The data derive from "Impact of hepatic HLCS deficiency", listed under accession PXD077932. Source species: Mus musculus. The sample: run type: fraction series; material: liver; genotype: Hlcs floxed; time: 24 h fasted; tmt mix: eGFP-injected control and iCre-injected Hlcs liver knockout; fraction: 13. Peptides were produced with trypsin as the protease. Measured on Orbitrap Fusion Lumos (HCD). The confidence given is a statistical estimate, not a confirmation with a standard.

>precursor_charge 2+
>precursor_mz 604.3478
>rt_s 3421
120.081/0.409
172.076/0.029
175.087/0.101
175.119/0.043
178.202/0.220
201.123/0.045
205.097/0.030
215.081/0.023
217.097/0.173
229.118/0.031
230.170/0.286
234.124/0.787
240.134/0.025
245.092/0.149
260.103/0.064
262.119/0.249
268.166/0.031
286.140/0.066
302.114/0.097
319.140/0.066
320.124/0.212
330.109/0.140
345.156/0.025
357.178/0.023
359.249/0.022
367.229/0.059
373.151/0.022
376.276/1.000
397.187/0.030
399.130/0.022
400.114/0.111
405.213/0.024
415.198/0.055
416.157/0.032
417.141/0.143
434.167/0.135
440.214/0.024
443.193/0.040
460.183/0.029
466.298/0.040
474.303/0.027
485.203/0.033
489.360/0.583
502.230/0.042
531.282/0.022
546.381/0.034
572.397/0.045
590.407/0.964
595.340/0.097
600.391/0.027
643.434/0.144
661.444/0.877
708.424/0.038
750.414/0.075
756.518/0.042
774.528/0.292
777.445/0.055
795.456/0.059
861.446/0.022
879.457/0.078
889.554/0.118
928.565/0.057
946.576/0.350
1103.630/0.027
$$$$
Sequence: NFGDLATIK[+229.1629]
Est. probability: 0.99
Other candidates: none close
Modifications: a TMT 6/10/11-plex tag on K9 | Calculated mass: 1206.6811 Da | Explained intensity: 80% | Backbone bonds with an ion: 7 of 8 | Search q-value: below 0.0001 | Species: Mus musculus | Order not shown by the fragments: N1-F2
Marked peaks: {"y1": 376.276, "y3": 590.407, "y4": 661.444, "a2": 234.124, "y2": 489.360, "imm(F)": 120.081, "y7": 946.576, "y5": 774.528, "cleaved tag": 230.170, "b2": 262.119, "internal FGD": 320.124, "b2-NH3": 245.092, "y4-H2O": 643.434, "b4-NH3": 417.141, "b4": 434.167, "y6": 889.554, "b3-NH3": 302.114, "prec-H2O++": 595.340, "b3": 319.140, "internal GDL": 286.140, "y7-H2O": 928.565, "internal DL-CO": 201.123, "y3-H2O": 572.397, "y5-H2O": 756.518, "b4-H2O": 416.157, "internal DL": 229.118, "internal FG": 205.097, "internal GDLA": 357.178, "y1-NH3": 359.249}